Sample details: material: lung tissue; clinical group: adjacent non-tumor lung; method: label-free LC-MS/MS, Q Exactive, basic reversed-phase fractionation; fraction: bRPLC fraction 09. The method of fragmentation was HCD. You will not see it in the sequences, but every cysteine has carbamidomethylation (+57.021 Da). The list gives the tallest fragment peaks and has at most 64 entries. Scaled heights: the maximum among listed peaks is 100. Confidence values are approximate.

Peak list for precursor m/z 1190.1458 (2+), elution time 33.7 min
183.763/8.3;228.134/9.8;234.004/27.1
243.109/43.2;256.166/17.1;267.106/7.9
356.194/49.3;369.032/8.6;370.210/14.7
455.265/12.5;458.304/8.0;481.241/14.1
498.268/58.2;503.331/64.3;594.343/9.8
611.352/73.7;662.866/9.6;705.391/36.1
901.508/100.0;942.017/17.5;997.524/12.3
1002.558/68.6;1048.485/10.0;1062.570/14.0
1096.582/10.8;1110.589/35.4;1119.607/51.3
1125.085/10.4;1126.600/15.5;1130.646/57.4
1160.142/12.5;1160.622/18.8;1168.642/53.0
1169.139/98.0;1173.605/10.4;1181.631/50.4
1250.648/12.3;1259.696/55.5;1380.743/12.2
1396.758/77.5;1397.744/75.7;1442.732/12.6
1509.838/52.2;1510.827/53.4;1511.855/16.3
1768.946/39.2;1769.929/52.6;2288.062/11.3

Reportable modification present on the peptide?
Yes. Mods: carbamylation on the N-terminus.

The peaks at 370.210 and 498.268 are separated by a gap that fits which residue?
gap=128.058; residue=glutamine (Q); residue mass=128.059

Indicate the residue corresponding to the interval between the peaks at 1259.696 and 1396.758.
Gap: 137.062 | Match: histidine (H) | Residue mass: 137.059

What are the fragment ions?
228.134 internal-LN
243.109 internal-NQ
256.166 b2
356.194 internal-LNQ
370.210 b3
481.241 b4-NH3
498.268 b4
503.331 y4
611.352 b5
705.391 y6
901.508 y8
1002.558 y9
1062.570 y18^2
1110.589 y19-NH3^2
1130.646 y10
1181.631 precursor-NH3^2
1259.696 y11
1396.758 y12
1509.838 y13
1768.946 y15

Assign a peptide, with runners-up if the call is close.
[+43.0058]-VLNQLCVLHEKTPVSDRVTK - high, 99%

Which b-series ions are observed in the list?
b2, b3, b4 and b5.